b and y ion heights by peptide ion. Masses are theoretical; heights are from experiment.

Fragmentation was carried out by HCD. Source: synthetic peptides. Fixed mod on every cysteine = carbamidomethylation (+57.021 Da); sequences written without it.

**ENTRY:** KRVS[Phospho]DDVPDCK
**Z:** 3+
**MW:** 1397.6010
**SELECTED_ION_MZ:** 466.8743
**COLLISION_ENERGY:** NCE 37
Ion m/z            RelativeIntensity  Ion
147.113            1300               y1
260.115            2300               y4(2+)
285.203            500                b2
307.143            10000              y2
384.272            500                b3
422.170            2900               y3
519.223            7700               y4
618.292            400                y5
781.324            1000               b6
880.392            200                b7

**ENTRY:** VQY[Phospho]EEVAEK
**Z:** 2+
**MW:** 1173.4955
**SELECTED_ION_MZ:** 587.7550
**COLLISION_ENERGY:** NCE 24
Ion m/z            RelativeIntensity  Ion
147.113            700                y1
228.134            4299               b2
276.155            600                y2
347.193            1500               y3
446.261            600                y4
471.164            900                b3
538.221            6001               y8(2+)
575.304            500                y5
600.207            300                b4
704.346            1100               y6
729.249            500                b5
828.318            600                b6
899.355            300                b7
947.376            10000              y7
1028.397           300                b8
1075.434           600                y8

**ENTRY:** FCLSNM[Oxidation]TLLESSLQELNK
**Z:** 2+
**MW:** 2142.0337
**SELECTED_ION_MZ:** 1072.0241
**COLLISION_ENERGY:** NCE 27
Ion m/z            RelativeIntensity  Ion
147.113            645                y1
261.156            4194               y2
308.106            5483               b2
374.240            2903               y3
421.190            2903               b3
503.282            3872               y4
508.222            1290               b4
622.265            968                b5
631.341            2581               y5
744.425            1936               y6
769.301            1290               b6
831.457            2903               y7
870.348            968                b7
918.489            10000              y8
983.432            1936               b8
998.490            645                y17(2+)
1047.532           7417               y9
1096.517           1290               b9
1160.616           7744               y10
1225.559           1290               b10
1273.700           2903               y11
1312.591           323                b11
1374.747           3225               y12
1521.783           968                y13
1635.826           968                y14
1722.858           968                y15

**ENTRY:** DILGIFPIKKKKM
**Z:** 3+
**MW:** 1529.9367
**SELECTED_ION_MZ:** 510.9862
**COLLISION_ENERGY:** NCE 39
Ion m/z            RelativeIntensity  Ion
150.058            700                y1
229.118            7300               b2
278.153            3899               y2
342.202            400                b3
388.265            200                y6(2+)
399.224            400                b4
406.248            1700               y3
436.791            9302               y7(2+)
510.325            6802               y8(2+)
534.343            2300               y4
566.867            600                y9(2+)
595.378            3701               y10(2+)
651.920            3401               y11(2+)
662.438            3000               y5
775.522            1400               y6
872.575            10000              y7
1019.643           2000               y8
1189.749           200                y10

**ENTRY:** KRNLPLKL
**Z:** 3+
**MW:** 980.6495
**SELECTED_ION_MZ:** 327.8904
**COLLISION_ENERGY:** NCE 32
Ion m/z            RelativeIntensity  Ion
132.102            3251               y1
200.127            750                b3(2+)
235.670            1500               y4(2+)
256.669            750                b4(2+)
260.197            10000              y2
285.203            1000               b2
305.195            1250               b5(2+)
373.281            2001               y3
399.246            3501               b3
470.334            2500               y4
512.330            2750               b4
609.383            1000               b5
722.467            1250               b6

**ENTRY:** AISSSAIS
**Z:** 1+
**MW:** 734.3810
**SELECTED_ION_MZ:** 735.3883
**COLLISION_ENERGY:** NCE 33
Ion m/z            RelativeIntensity  Ion
185.128            7681               b2
219.134            1951               y2
272.160            6953               b3
290.171            488                y3
359.193            3171               b4
446.225            5732               b5
517.262            10000              b6
551.267            366                y6
630.346            1219               b7

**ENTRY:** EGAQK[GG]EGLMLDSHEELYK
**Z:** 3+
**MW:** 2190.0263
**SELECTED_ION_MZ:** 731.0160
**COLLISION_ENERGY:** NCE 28
Ion m/z            RelativeIntensity  Ion
147.113            4099               y1
187.071            1600               b2
258.108            700                b3
310.176            2400               y2
409.706            1899               y6(2+)
423.260            1200               y3
453.222            3999               y7(2+)
510.735            2400               y8(2+)
552.303            1200               y4
567.277            3401               y9(2+)
628.305            1200               b5
632.798            5200               y10(2+)
681.345            3701               y5
687.322            7002               b12(2+)
689.340            1600               y11(2+)
717.850            7798               y12(2+)
755.851            400                b13(2+)
757.348            800                b6
782.372            10000              y13(2+)
814.369            700                b7
818.404            2400               y6
820.373            700                b14(2+)
884.894            1500               b15(2+)
903.441            8301               y14(2+)
905.436            3401               y7
927.453            2300               b8
941.436            1600               b16(2+)
967.470            1200               y15(2+)
1002.988           1100               y16(2+)
1020.463           8599               y8
1022.968           800                b17(2+)
1031.499           900                y17(2+)
1058.494           1100               b9
1133.547           4700               y9
1264.588           2100               y10
1434.693           800                y12
1563.736           500                y13